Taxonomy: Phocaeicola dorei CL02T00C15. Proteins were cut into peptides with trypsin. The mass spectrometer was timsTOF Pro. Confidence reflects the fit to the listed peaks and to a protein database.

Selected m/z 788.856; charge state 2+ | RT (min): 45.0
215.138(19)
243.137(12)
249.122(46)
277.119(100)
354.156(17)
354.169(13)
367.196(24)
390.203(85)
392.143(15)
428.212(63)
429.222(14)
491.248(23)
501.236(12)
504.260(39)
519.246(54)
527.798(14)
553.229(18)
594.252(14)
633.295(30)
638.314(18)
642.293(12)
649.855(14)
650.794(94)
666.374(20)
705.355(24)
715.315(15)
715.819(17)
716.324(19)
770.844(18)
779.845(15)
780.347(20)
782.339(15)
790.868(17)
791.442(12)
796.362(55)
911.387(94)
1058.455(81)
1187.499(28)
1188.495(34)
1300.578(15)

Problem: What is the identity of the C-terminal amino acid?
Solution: K, lysine.

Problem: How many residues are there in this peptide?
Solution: Number of residues: 12.

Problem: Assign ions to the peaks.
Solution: 367.20 y3 +YGK, 504.26 y4 +H, 633.30 y5 +E, 796.36 y6 +Y, 911.39 y7 +D, 1058.46 y8 +F, 1187.50 y9 +E, 594.25 y9++, 1300.58 y10 +L, 650.79 y10++, 715.32 y11++ +E, 277.12 b2 +FE, 390.20 b3 +L, 519.25 b4 +E, 501.24 b4-H2O, 249.12 a2, 491.25 a4, 779.85 precursor-H2O++, 392.14 internal EFD, 715.82 y11++ isotope, 716.32 y11++ 2nd isotope, 780.35 precursor-H2O++ isotope, 1188.50 y9 isotope

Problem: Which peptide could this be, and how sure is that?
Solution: FELEFDYEHYGK [0.99]